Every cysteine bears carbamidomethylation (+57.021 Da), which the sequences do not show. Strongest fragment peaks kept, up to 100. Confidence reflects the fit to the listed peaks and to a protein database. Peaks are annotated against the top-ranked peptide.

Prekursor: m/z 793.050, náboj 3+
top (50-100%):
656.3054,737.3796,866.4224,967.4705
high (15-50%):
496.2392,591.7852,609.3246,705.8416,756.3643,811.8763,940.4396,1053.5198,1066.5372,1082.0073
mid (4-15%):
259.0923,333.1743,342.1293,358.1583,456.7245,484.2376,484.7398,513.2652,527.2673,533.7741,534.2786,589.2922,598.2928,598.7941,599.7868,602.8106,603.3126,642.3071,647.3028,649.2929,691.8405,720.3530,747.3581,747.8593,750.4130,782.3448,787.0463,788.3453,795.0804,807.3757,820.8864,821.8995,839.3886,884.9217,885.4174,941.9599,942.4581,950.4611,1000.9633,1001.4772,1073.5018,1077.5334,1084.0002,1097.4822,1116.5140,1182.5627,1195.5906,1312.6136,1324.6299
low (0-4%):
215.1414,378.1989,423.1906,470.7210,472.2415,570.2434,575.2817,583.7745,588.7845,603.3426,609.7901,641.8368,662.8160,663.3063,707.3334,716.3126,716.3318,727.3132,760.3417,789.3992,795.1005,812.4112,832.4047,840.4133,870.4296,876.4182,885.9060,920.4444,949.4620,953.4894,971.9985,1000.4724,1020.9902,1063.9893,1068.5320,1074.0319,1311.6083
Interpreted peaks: 215.1414: b2; 259.0923: internal EE; 333.1743: y3; 358.1583: internal EEV; 378.1989: b3; 470.7210: b8^2+; 472.2415: internal TEQL; 484.2376: y8^2+; 496.2392: y4; 527.2673: b9^2+; 533.7741: y9^2+; 534.2786: y9^2+ isotope; 589.2922: y10-18^2+; 591.7852: b10^2+; 598.2928: y10^2+; 598.7941: y10^2+ isotope; 603.3126: b5-18; 609.3246: y5; 647.3028: b11-18^2+; 656.3054: b11^2+; 662.8160: y11^2+; 705.8416: b12^2+; 720.3530: y6-17; 737.3796: y6; 747.3581: b13-18^2+; 747.8593: b13-17^2+; 756.3643: b13^2+; 787.0463: p-18^3+; 811.8763: b14-18^2+; 820.8864: b14^2+; 866.4224: y7; 884.9217: b15^2+; 885.4174: b15^2+ isotope; 940.4396: b8; 949.4620: y8-18; 967.4705: y8; 1000.4724: y17^2+; 1053.5198: b9; 1066.5372: y9; 1073.5018: y18-17^2+; 1082.0073: y18^2+; 1182.5627: b10; 1195.5906: y10; 1311.6083: b11; 1324.6299: y11
Potential peptides:
1. TLYDKGDFIEEVTEQLYDAK | confident
Formula: C107H161N23O38 | Calculated monoisotopic mass: 2376.1373 Da

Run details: The sample under study is from Flavobacterium sp. F52. Digestion was done with trypsin. MS/MS acquired on Orbitrap Fusion.